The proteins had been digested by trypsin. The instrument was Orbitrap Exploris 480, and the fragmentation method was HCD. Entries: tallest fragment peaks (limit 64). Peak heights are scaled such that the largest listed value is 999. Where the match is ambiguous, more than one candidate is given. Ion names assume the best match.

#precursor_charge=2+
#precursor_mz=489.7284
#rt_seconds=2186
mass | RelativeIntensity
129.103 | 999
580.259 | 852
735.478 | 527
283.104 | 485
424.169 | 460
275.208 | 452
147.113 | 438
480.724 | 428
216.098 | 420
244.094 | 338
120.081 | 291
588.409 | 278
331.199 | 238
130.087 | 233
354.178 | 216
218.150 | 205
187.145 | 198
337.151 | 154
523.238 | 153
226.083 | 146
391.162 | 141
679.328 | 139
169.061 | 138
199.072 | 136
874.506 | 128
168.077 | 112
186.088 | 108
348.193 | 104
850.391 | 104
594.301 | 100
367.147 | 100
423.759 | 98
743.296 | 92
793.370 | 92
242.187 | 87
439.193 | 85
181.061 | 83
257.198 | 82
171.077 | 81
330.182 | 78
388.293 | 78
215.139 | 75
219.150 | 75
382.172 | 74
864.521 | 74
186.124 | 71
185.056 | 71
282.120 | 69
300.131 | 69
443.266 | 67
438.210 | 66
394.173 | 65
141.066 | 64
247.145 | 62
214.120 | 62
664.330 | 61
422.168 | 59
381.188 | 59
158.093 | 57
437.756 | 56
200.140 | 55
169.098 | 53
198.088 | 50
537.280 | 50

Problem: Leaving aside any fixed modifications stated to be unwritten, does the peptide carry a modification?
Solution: Yes, specifically methylthio (MMTS) blocking on C8.

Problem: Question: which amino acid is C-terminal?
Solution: Lysine [K].

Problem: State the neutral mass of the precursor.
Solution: Evaluating 2 × (m/z − 1.00728) gives 977.442 Da.

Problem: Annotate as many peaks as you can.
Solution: 129.103 -> y1-H2O, 580.259 -> y6, 283.104 -> b3-NH3, 424.169 -> y4, 147.113 -> y1, 480.724 -> precursor-H2O^2, 130.087 -> y1-NH3, 218.150 -> y2, 523.238 -> y5, 679.328 -> y7, 169.061 -> b2-NH3, 168.077 -> b2-H2O, 186.088 -> b2, 850.391 -> y9, 594.301 -> b7-H2O, 367.147 -> y3, 743.296 -> b8-H2O, 793.370 -> y8, 439.193 -> b5-NH3, 382.172 -> b4-NH3, 186.124 -> internal-NV-CO, 282.120 -> b3-H2O, 300.131 -> b3, 438.210 -> b5-H2O, 214.120 -> internal-NV, 381.188 -> b4-H2O, 158.093 -> a2, 200.140 -> y2-H2O, 537.280 -> b6-H2O

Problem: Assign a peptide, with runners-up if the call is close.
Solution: QGNVGVGC[Methylthio]AK
Estimated confidence: 0.99

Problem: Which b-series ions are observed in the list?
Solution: b2 and b3.

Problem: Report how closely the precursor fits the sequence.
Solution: With a calculated m/z of 489.7284, the error comes to 0.0 ppm.